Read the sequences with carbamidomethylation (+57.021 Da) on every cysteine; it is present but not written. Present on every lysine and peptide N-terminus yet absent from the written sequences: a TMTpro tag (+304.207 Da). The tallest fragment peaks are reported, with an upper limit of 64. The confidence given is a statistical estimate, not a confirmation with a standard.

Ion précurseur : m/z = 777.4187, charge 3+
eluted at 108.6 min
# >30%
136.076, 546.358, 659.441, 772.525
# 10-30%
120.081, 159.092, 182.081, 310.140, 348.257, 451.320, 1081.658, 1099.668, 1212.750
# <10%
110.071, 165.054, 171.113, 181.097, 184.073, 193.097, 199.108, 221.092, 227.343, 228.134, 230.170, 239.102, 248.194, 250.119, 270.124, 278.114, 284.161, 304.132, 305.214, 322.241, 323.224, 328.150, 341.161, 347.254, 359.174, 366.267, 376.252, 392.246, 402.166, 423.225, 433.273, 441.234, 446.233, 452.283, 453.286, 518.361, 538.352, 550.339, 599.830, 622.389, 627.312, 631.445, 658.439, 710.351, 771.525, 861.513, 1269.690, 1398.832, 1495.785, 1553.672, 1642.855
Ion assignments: 182.08 (y1), 239.10 (y2), 402.17 (y3), 376.25 (b1), 433.27 (b2), 546.36 (b3), 659.44 (b4), 772.53 (b5), 1099.67 (b8), 1212.75 (b9), 1398.83 (b10), 221.09 (y2-H2O), 1081.66 (b8-H2O), 348.26 (a1), 518.36 (a3), 631.45 (a4), 171.11 (internal GL), 181.10 (internal PT-H2O), 199.11 (internal PT), 228.13 (internal LN), 250.12 (internal NY-CO), 278.11 (internal NY), 304.13 (internal TAM), 310.14 (internal PTE-H2O), 328.15 (internal PTE), 341.16 (internal WTA-H2O), 359.17 (internal WTA), 441.23 (internal LPTE), 627.31 (internal PTELW), 136.08 (Y immonium), 159.09 (W immonium), 305.21 (whole tag)
Putative peptide: AGLILPTELWTAMLNYGY
Confidence in the match: 99%
Chemical formula: C104[13C]7H169N21[15N]2O29S | Calculated monoisotopic mass: 2329.2353 Da | Mass error: -0.4 ppm | Intensity explained: 78% | Bond coverage: 11 of 17 | Precursor neutral mass: 2329.234 Da

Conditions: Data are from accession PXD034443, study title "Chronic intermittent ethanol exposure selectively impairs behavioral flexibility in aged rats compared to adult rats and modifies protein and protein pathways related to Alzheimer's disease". The biological material was derived from Rattus norvegicus. For digestion, trypsin was used. Mass spectrometer: Q Exactive HF.